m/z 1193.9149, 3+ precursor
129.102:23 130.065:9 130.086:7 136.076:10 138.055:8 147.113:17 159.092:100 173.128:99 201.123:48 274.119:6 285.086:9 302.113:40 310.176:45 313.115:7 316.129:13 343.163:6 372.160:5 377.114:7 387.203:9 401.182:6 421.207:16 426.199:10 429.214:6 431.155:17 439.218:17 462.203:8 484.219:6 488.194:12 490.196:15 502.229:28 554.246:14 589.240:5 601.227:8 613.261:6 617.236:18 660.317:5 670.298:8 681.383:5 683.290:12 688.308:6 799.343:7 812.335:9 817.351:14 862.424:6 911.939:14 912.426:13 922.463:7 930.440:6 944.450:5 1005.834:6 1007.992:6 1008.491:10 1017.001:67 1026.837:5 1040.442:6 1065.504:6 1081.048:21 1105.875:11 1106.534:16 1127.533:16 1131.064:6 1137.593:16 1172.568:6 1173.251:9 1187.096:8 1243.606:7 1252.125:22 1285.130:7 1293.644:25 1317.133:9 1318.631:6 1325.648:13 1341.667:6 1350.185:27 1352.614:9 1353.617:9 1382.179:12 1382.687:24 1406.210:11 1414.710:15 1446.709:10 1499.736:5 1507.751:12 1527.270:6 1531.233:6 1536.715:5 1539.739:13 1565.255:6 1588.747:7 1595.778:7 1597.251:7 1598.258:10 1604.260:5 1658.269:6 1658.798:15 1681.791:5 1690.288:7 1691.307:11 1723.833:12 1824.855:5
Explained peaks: 159.092 (W immonium); 173.128 (a2); 1017.001 (y16(2+)); 201.123 (b2); 310.176 (y2); 302.113 (int(WD)); 502.229 (b4); 1350.185 (y22-CH4SO(2+)); 1293.644 (y21-CH4SO(2+)); 1382.687 (y22(2+)+i); 129.102 (y1-H2O); 1252.125 (y20(2+)); 1081.048 (y17(2+)); 617.236 (int(WDWE)); 431.155 (int(DWE)); 439.218 (y3); 147.113 (y1); 1137.593 (y18(2+)); 421.207 (y3-H2O); 1414.710 (y23-CH4SO(2+)); 490.196 (int(LM(ox)ND)); 817.351 (b6); 554.246 (y4); 911.939 (y14(2+)); 912.426 (b7-H2O); 316.129 (int(WE)); 1539.739 (y24(2+)); 1325.648 (y21(2+)); 1507.751 (y24-CH4SO(2+)); 683.290 (y5); 1382.179 (y22(2+)); 488.194 (int(WDW)); 136.076 (Y immonium); 1446.709 (y23(2+)); 1008.491 (y16-NH3(2+)); 812.335 (y6); 1353.617 (y11+i); 387.203 (b3); 1317.133 (y21-NH3(2+)); 1352.614 (y11); 670.298 (b5-H2O); 130.086 (y1-NH3); 1597.251 (y25(2+)); 1690.288 (y26(2+)); 799.343 (b6-H2O); 1243.606 (y20-NH3(2+)); 377.114 (int(M(ox)ND)); 1588.747 (y25-NH3(2+)); 1565.255 (y25-CH4SO(2+)); 343.163 (int(NDI)); 484.219 (b4-H2O); 429.214 (int(WEL)); 401.182 (int(VWD)); 1040.442 (y8); 930.440 (b7); 274.119 (int(WD-CO)); 1007.992 (y16-H2O(2+)); 1531.233 (y24-NH3(2+)); 1172.568 (precursor-CH4SO(3+)); 688.308 (b5); 681.383 (int(PIWQR)); 660.317 (a5); 1681.791 (y26-NH3(2+))
Proposed sequence: TVWDWELM(ox)NDIKPIWQRPSKEVEEDEYK (high, 99%)
PTMs: oxidation on M8; Elemental formula: C162H239N39O51S; Calculated monoisotopic mass: 3578.7028 Da; Precursor mass error: +5.6 ppm; Intensity explained: 78%; Bond coverage: 19 of 27; Source protein: Endoplasmin (HSP90B1, P14625); Neutral mass: 3578.723 Da; Residues whose order the peaks leave open: T1-V2, N9-D10, P13-I14, W15-R17, P18-K20, E21-V22

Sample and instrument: The sample under study is from Homo sapiens. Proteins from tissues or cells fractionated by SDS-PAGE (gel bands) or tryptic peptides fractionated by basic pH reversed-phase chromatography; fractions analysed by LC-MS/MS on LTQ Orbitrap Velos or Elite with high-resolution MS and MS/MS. Experimental condition: clinical group: histologically normal; time: fetal; material: testis; extract: basic reversed-phase peptide fractionation; method: basic reversed-phase fractionation, LTQ Orbitrap Elite; fraction: 19. Digest: trypsin. Fragmentation used: HCD.